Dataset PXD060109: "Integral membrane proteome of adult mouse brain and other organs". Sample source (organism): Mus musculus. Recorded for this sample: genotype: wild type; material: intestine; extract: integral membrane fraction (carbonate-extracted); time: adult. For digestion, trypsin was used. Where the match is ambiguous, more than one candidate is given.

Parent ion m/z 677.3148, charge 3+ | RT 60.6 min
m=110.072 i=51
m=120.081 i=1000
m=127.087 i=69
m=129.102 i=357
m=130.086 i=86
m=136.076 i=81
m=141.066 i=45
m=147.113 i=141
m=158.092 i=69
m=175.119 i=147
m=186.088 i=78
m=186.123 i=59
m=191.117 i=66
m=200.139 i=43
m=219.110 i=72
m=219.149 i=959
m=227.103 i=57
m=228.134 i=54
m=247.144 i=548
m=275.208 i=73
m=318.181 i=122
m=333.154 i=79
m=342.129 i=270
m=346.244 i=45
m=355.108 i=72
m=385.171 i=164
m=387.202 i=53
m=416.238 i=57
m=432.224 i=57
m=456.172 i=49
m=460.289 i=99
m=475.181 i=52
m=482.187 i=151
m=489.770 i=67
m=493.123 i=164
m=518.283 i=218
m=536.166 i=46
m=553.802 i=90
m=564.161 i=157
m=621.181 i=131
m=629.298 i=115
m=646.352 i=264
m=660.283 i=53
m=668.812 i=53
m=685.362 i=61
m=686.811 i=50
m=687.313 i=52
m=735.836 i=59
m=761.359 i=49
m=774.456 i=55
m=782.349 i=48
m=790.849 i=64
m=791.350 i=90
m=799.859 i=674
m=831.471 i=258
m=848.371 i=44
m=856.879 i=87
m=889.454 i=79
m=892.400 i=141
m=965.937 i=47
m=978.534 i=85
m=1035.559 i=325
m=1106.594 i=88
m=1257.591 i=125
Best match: VFANPEDC[Trioxidation]AGFGKGENAKK, probability 90%
Modifications: trioxidation on C8
Chemical formula: C86H132N24O31S
Theoretical neutral mass: 2028.9211 Da
Intensity explained: 83%
Bonds covered: 15 of 18
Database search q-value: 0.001
Precursor neutral mass: 2028.923 Da
Ion assignments:
120.081  immonium F
129.102  y(1)-H2O
130.086  y(1)-NH3
147.113  y(1)
158.092  internal AN-CO
186.088  internal AN
186.123  internal GK
200.139  internal AK
219.149  a(2)
227.103  internal PE
247.144  b(2)
275.208  y(2)
318.181  b(3)
333.154  internal FAN
342.129  internal PED
346.244  y(3)
416.238  y(8)++
432.224  b(4)
456.172  internal NPED
460.289  y(4)
489.770  y(9)++
493.123  internal PEDC[Trioxidation]
518.283  y(10)++
553.802  y(11)++
564.161  internal PEDC[Trioxidation]A
621.181  internal PEDC[Trioxidation]AG
629.298  y(12)++
646.352  y(6)
686.811  y(13)++
687.313  y(13)++ iso1
790.849  y(15)-H2O++
791.350  y(15)-NH3++
799.859  y(15)++
831.471  y(8)
848.371  y(16)-NH3++
856.879  y(16)++
892.400  y(17)++
965.937  y(18)++
978.534  y(9)
1035.559  y(10)
1106.594  y(11)
1257.591  y(12)